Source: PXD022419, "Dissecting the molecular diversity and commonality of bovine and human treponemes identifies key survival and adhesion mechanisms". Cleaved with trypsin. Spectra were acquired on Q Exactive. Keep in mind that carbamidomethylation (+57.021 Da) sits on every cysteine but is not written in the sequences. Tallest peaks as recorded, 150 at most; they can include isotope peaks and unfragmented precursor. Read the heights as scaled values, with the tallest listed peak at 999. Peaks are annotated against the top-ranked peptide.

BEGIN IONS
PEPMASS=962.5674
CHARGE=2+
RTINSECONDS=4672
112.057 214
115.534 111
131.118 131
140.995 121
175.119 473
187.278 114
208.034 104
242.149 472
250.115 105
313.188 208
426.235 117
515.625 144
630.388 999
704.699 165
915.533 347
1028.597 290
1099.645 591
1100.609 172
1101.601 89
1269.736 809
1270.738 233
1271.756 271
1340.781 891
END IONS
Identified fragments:
- 175.119: y1 +R
- 630.388: y6
- 915.533: y9 +VAD
- 1028.597: y10 +I
- 1099.645: y11 +A
- 1269.736: y13 +GL
- 1340.781: y14 +A
- 242.149: b2 +IQ
- 313.188: b3 +A
- 1270.738: y13 M+1
Best hit: IQATGIAGLAIVADSLAAIR
Confidence: 0.90
Alternatives: -
PTMs: none
Matched intensity: 74%
Backbone bonds with an ion: 9 of 19
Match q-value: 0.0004
Residues the ladder does not order: I1-Q2, T4-I6, G8-L9, V12-D14, S15-I19